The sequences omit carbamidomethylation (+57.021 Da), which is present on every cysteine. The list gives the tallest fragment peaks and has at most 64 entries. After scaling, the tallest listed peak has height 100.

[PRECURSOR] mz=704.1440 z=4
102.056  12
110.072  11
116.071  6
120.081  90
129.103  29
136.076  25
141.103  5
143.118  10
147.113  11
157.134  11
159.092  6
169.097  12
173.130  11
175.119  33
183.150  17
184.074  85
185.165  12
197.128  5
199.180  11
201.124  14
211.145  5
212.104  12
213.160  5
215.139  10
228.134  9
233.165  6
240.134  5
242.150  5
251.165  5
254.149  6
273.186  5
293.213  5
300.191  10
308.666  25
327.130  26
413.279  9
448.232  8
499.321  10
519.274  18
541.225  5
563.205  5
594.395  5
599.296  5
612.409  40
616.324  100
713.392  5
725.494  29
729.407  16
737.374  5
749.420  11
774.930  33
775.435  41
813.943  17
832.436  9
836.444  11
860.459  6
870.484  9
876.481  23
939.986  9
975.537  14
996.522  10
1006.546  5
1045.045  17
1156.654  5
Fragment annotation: 102.056 (imm E), 120.081 (imm F), 141.103 (int PA-CO), 169.097 (int PA), 173.130 (int SL-CO), 175.119 (y1), 183.150 (int IP-CO), 185.165 (int LV-CO), 201.124 (int SL), 211.145 (int IP), 212.104 (int PN), 213.160 (int LV), 300.191 (int SLV), 308.666 (y5²⁺), 327.130 (int PND), 413.279 (int SLVL), 448.232 (y3), 499.321 (b5), 519.274 (y4), 563.205 (int PNDVD[Cation:Na]), 594.395 (b6-H2O), 599.296 (y5-NH3), 612.409 (b6), 616.324 (y5), 725.494 (b7), 729.407 (y6), 749.420 (b14²⁺), 813.943 (b15²⁺), 832.436 (y14²⁺), 870.484 (b16²⁺), 876.481 (y7), 975.537 (y8), 996.522 (y17²⁺), 1045.045 (y18²⁺)
Proposed peptides:
- KASLVLIPNDVDPIELVVFLPALCR plus a sodium ion in place of a proton (+21.982 Da), site not determined, highly likely
From protein: 60S ribosomal protein L8 (NCU04779, Q7S630) | Measured neutral mass: 2812.547 Da

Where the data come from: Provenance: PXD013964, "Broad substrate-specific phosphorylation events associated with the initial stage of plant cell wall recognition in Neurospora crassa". The sample was taken from Neurospora crassa. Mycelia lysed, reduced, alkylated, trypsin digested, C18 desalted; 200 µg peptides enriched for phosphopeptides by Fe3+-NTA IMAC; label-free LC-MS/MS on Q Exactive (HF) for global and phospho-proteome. Enzyme used for proteolysis: trypsin.